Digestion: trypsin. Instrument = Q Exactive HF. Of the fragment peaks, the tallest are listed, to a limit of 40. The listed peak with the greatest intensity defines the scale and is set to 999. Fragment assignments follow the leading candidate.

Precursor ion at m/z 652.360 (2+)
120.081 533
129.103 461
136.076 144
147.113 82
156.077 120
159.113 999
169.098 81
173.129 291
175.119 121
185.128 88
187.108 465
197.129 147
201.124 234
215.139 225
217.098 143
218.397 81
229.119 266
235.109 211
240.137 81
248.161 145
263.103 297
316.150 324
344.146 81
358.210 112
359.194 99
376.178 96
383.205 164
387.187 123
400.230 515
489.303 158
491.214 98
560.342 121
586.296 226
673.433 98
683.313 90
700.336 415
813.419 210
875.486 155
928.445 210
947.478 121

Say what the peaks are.
147.113  y1 +K
248.161  y2 +T
489.303  y4 +IQ
560.342  y5 +A
673.433  y6 +L
875.486  y8 +SD
187.108  b2 +SV
316.150  b3 +E
129.103  y1-H2O
358.210  y3-H2O
359.194  y3-NH3
169.098  b2-H2O
159.113  a2
387.187  int SDLA

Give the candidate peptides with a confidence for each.
* SVEISDLAIQTK [99%]

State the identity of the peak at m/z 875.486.
Peak at m/z 875.486, assigned y8: the last 8 residues (SDLAIQTK), charge 1+.

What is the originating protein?
Rhamnogalacturonase A/B/Epimerase-like pectate lyase domain-containing protein (CNMCM8927_007857, A0AAN5YN54, Aspergillus lentulus), residues 681 to 692 (other genes whose proteins hold it: 2).